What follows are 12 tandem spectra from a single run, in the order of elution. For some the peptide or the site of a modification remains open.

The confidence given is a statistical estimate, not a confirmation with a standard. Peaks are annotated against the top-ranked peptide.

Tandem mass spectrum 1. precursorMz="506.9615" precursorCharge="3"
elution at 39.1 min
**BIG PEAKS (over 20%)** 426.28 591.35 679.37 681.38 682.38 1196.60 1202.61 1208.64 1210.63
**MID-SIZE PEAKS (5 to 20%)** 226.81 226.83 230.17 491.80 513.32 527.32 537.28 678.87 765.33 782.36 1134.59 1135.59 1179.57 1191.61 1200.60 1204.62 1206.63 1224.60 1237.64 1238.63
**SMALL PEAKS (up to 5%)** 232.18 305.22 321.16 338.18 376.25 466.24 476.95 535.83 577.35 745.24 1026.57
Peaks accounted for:
- 338.18: y2
- 466.24: y3
- 537.28: y4
- 782.36: y6
- 426.28: b2++
- 491.80: b3++
- 527.32: b4++
- 591.35: b5++
- 321.16: y2-NH3
- 765.33: y6-NH3
- 305.22: whole tag
Shortlist:
* [+304.2071]-K[+304.2071]NMAQYR: 0.90
Calculated mass: 1517.8634 Da; Protein: RNA signal recognition particle (ybaA, Q6MH99); Protein positions: 15-21; Protein's organism: Bdellovibrio bacteriovorus; Precursor neutral mass: 1517.863 Da

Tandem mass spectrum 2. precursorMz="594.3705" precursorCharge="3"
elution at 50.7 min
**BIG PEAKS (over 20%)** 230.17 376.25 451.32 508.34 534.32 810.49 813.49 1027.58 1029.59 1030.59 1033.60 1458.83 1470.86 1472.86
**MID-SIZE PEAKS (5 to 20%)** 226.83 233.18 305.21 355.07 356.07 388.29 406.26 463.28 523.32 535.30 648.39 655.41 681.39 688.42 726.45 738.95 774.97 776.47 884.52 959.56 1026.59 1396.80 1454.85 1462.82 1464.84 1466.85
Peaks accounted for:
- 451.32: y1
- 688.42: y6++
- 406.26: b1
- 535.30: b2
- 648.39: b3
- 305.21: whole tag
Shortlist:
* [+304.2071]-TELYSK[+304.2071]K[+304.2071]: 0.90
Calculated mass: 1780.0916 Da; Protein: cytochrome-c oxidase (fixN, Q6MK05); Protein positions: 376-382; Protein's organism: Bdellovibrio bacteriovorus; Precursor neutral mass: 1780.090 Da

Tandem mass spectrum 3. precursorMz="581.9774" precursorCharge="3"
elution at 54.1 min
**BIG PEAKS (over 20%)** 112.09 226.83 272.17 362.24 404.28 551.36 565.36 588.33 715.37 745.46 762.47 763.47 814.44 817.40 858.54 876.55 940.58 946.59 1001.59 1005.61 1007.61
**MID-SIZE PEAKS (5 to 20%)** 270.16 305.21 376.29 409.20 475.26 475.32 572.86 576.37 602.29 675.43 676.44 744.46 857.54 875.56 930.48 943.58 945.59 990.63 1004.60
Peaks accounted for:
- 272.17: y2
- 602.29: y5
- 715.37: y6
- 814.44: y7
- 362.24: b1
- 588.33: b3
- 817.40: b5
- 930.48: b6
- 112.09: R-NH3 immonium
- 305.21: whole tag
Shortlist:
* [+304.2071]-GPENDIVLSQDPR: 0.99
Calculated mass: 1742.9124 Da; Protein: FHA domain-containing protein (Bd0473, Q6MQJ3); Protein positions: 39-51; Protein's organism: Bdellovibrio bacteriovorus; Precursor neutral mass: 1742.910 Da

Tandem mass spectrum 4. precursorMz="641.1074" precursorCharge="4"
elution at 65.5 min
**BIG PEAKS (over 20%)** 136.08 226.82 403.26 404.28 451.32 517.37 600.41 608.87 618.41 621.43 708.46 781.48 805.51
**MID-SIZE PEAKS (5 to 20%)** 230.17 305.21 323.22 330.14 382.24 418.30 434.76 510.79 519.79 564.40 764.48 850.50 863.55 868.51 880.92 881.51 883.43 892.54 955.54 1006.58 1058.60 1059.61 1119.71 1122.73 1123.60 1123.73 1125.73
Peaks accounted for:
- 451.32: y1
- 564.40: y2
- 621.43: y3
- 708.46: y4
- 805.51: y5
- 403.26: y5++
- 892.54: y6
- 1006.58: y7
- 404.28: b1
- 517.37: b2
- 618.41: b3
- 781.48: b4
- 868.51: b5
- 955.54: b6
- 600.41: b3-H2O
- 850.50: b5-H2O
- 330.14: int SQN
- 136.08: Y immonium
- 305.21: whole tag
Shortlist:
* [+304.2071]-VLTYSSTASQNVNSPSGLK[+304.2071]: 0.99
Calculated mass: 2560.3994 Da; Protein: Putative fibronectin type III domain protein (Bd2866, Q6MJB5); Protein positions: 1083-1101; Protein's organism: Bdellovibrio bacteriovorus; Precursor neutral mass: 2560.400 Da

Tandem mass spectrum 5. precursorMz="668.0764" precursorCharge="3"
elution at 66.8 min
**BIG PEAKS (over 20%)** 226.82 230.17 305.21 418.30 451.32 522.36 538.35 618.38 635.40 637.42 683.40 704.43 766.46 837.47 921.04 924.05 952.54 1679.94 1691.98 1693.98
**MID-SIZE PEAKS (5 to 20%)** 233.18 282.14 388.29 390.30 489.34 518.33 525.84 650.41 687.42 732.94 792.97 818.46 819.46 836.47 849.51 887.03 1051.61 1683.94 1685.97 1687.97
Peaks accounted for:
- 451.32: y1
- 538.35: y2
- 637.42: y3
- 766.46: y4
- 952.54: y5
- 792.97: y8++
- 418.30: b1
- 489.34: b2
- 618.38: b3
- 525.84: b4++
- 683.40: b6++
- 732.94: b7++
- 390.30: a1
- 305.21: whole tag
Shortlist:
* [+304.2071]-LAEK[+304.2071]WEVSK[+304.2071]: 0.99
Calculated mass: 2001.2080 Da; Protein: ABC-type Dipeptide transport protein, periplasmic (dppA, Q6MQU9); Protein positions: 80-88; Protein's organism: Bdellovibrio bacteriovorus; Precursor neutral mass: 2001.207 Da

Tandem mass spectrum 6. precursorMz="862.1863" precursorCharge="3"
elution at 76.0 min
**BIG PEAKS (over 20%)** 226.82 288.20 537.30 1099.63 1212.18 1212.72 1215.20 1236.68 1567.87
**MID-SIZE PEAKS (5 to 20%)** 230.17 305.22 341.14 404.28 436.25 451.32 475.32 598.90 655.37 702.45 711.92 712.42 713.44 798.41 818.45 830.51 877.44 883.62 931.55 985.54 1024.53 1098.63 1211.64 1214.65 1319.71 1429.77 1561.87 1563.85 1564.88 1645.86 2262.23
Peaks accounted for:
- 451.32: y1
- 883.62: y2
- 598.90: y5++
- 475.32: b2
- 702.45: b4
- 830.51: b5
- 931.55: b6
- 305.22: whole tag
Shortlist:
* [+304.2071]-GILNQTTQLDEALK[+304.2071]K[+304.2071]: 0.90
Calculated mass: 2583.5417 Da; Protein: D-ribose periplasmic binding protein (rbsB, Q6MLD7); Protein positions: 87-101; Protein's organism: Bdellovibrio bacteriovorus; Precursor neutral mass: 2583.537 Da

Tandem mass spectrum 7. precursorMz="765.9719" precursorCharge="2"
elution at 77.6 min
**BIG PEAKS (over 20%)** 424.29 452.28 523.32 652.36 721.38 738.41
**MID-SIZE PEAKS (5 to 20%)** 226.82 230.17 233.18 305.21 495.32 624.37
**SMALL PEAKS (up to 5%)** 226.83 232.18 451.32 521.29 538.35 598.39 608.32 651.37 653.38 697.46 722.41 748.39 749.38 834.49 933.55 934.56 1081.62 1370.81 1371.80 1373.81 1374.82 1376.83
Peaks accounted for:
- 451.32: y1
- 598.39: y2
- 697.46: y3
- 521.29: b2
- 608.32: b3
- 834.49: b5
- 933.55: b6
- 305.21: whole tag
Shortlist:
* [+304.2071]-SESLIVFK[+304.2071]: 0.90
Calculated mass: 1529.9314 Da; Protein: PilZ domain-containing protein (Bd2880, Q6MJA1); Protein positions: 2-9; Protein's organism: Bdellovibrio bacteriovorus; Precursor neutral mass: 1529.929 Da

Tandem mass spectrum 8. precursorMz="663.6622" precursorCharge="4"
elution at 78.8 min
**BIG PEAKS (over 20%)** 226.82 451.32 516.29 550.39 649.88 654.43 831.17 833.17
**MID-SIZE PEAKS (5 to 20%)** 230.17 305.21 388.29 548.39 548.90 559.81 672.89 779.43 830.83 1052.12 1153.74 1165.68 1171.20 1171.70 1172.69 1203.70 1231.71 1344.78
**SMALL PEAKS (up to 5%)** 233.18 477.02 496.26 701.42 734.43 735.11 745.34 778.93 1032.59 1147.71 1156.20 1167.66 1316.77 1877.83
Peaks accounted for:
- 451.32: y1
- 550.39: y2
- 548.39: y4++
- 654.43: y6++
- 516.29: b6++
- 559.81: b7++
- 1231.71: b8
- 1344.78: b9
- 672.89: b9++
- 778.93: b11++
- 701.42: b13+++
- 1203.70: a8
- 305.21: whole tag
- 779.43: b11++ M+1
Shortlist:
* [+304.2071]-VRENLDSLIPDK[+304.2071]LVK[+304.2071]: 0.99
Calculated mass: 2650.6203 Da; Protein: Protein-P-II uridylyltransferase (glnD, Q6MLQ2); Protein positions: 323-337; Protein's organism: Bdellovibrio bacteriovorus; Precursor neutral mass: 2650.620 Da

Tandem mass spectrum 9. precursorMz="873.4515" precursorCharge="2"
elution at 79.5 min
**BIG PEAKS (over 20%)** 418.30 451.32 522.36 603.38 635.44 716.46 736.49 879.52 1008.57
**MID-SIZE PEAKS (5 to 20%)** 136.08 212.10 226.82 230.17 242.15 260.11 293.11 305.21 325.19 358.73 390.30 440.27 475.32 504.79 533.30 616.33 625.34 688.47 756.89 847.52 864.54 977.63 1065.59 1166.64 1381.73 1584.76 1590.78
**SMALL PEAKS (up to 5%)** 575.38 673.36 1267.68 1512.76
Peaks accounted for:
- 418.30: b1
- 390.30: a1
- 305.21: whole tag
Shortlist:
* [+304.2071]-LMANFESVNFNR: 0.60
Precursor neutral mass: 1744.888 Da

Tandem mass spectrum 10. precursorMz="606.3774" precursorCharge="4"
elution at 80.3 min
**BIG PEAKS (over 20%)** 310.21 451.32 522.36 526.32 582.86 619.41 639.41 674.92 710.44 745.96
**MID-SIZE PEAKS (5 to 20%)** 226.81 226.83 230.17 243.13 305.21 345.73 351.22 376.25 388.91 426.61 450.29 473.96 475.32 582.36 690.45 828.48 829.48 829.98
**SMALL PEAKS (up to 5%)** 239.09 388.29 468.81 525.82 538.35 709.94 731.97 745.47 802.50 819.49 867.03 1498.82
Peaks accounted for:
- 451.32: y1
- 522.36: y2
- 619.41: y3
- 310.21: y3++
- 690.45: y4
- 345.73: y4++
- 819.49: y5
- 468.81: b3++
- 526.32: b4++
- 582.86: b5++
- 639.41: b6++
- 674.92: b7++
- 710.44: b8++
- 745.96: b9++
- 802.50: b10++
- 867.03: b11++
- 243.13: int LE
- 305.21: whole tag
Shortlist:
* [+304.2071]-K[+304.2071]QADLLAAALEAPAK[+304.2071]: 0.99
Calculated mass: 2421.4777 Da; Protein: FecR protein domain-containing protein (Bd3031, Q6MIW4); Protein positions: 905-919; Protein's organism: Bdellovibrio bacteriovorus; Precursor neutral mass: 2421.480 Da

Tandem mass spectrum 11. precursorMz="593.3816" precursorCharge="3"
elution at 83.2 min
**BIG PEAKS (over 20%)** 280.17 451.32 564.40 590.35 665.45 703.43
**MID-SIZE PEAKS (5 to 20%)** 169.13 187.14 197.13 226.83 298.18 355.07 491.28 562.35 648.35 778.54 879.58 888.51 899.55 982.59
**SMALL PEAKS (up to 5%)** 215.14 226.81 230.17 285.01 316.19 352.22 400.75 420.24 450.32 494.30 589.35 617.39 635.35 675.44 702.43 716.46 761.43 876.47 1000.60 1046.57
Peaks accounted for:
- 451.32: y1
- 564.40: y2
- 665.45: y3
- 778.54: y4
- 879.58: y5
- 420.24: b1
- 491.28: b2
- 590.35: b3
- 703.43: b4
- 899.55: b6
- 1000.60: b7
- 982.59: b7-H2O
- 562.35: a3
- 675.44: a4
- 169.13: int PV-CO
- 187.14: int TI-CO
- 197.13: int PV
- 215.14: int TI
- 280.17: int PVT-H2O
- 298.18: int PVT
- 316.19: int TIT
Shortlist:
* [+304.2071]-DAVIPVTITIK[+304.2071]: 0.99
Calculated mass: 1777.1210 Da; Protein: Membrane protein containing HD superfamily hydrolase domain (Bd1486, Q6MMY4); Protein positions: 303-313; Protein's organism: Bdellovibrio bacteriovorus; Precursor neutral mass: 1777.123 Da

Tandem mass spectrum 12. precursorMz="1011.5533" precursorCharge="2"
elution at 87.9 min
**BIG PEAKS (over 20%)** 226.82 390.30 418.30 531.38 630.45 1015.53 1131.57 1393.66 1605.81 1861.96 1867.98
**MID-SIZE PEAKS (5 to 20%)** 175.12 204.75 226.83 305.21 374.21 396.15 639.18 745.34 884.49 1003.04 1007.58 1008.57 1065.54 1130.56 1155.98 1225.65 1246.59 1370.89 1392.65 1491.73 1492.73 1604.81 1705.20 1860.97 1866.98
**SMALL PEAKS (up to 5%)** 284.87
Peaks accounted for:
- 175.12: y1
- 374.21: y3
- 884.49: y8
- 1015.53: y9
- 1130.56: y10
- 1392.65: y12
- 1491.73: y13
- 1604.81: y14
- 418.30: b1
- 531.38: b2
- 630.45: b3
- 1007.58: b6
- 1225.65: b8
- 390.30: a1
- 1003.04: precursor-NH3++
- 305.21: whole tag
- 1131.57: y10 M+1
- 1393.66: y12 M+1
Shortlist:
* [+304.2071]-ILVFDDMSPIVNAQR: 0.99
Calculated mass: 2021.0940 Da; Protein: histidine kinase (ntrY, Q6MIW0); Protein positions: 492-506; Protein's organism: Bdellovibrio bacteriovorus; Precursor neutral mass: 2021.092 Da

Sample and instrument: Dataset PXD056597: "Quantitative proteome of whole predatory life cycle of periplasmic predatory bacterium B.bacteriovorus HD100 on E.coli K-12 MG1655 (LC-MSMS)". Biological source: Bdellovibrio bacteriovorus HD100. Sample details: strain: HD100 and K-12 MG1655; material: cell pellet; genotype: wild type; medium: Ca/HEPES buffer. The digesting enzyme was trypsin. Analysis was carried out on Orbitrap Fusion Lumos.